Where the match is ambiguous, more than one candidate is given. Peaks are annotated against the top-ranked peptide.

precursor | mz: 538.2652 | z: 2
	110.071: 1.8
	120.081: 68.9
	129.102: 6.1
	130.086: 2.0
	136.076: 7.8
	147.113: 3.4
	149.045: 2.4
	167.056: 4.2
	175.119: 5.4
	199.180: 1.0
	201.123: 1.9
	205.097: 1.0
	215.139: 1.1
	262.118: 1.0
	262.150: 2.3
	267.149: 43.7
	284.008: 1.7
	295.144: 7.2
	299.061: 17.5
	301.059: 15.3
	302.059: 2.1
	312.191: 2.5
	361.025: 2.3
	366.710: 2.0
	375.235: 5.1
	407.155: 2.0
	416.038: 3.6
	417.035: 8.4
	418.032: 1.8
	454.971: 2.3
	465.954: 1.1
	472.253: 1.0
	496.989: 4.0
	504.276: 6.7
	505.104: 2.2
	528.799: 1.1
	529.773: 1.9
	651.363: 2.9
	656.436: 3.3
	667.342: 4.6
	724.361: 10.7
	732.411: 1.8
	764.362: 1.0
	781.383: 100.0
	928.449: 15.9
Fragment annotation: {"y1": 175.119, "y2": 262.150, "y3": 375.235, "y4": 504.276, "y5": 667.342, "y6": 724.361, "y7": 781.383, "y8": 928.449, "b2": 295.144, "y7-NH3": 764.362, "a2": 267.149, "int LS": 201.123, "int FG": 205.097, "int FGG": 262.118, "int GGYE": 407.155, "Imm-F": 120.081, "Imm-Y": 136.076}
Peptide call: FFGGYELSR, 0.99
Mods: none
Cleavages seen: 8 of 8

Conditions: The sample material stems from Homo sapiens. The method of fragmentation was HCD.